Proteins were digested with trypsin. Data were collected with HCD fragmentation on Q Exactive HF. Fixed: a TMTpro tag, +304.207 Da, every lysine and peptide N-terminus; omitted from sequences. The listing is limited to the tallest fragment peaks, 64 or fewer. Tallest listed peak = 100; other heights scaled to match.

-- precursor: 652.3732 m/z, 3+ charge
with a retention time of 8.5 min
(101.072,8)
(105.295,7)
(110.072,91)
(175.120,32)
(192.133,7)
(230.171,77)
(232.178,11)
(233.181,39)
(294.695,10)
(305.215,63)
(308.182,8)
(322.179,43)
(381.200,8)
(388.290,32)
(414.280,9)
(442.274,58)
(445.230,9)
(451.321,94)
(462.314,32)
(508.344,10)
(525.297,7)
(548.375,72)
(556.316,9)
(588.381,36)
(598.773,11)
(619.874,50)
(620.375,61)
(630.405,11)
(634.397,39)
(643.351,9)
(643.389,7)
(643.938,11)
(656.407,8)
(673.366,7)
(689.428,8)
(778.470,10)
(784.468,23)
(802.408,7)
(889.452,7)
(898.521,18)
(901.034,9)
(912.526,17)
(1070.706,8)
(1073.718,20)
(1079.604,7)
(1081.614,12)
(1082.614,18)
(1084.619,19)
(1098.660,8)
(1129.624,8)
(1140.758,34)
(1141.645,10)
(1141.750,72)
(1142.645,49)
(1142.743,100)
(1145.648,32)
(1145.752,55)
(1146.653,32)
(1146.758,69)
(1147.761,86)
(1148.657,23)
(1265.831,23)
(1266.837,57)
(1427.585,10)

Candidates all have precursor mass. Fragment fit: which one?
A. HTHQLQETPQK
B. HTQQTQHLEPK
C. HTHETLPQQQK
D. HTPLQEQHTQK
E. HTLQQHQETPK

Result: E, HTLQQHQETPK.

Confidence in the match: 0.99
Ion assignments: 101.07: Q immonium; 110.07: H immonium; 305.22: intact tag; 414.28: a1; 442.27: b1; 451.32: y1; 525.30: b6(2+); 548.38: y2; 656.41: b3; 778.47: y4; 784.47: b4; 912.53: b5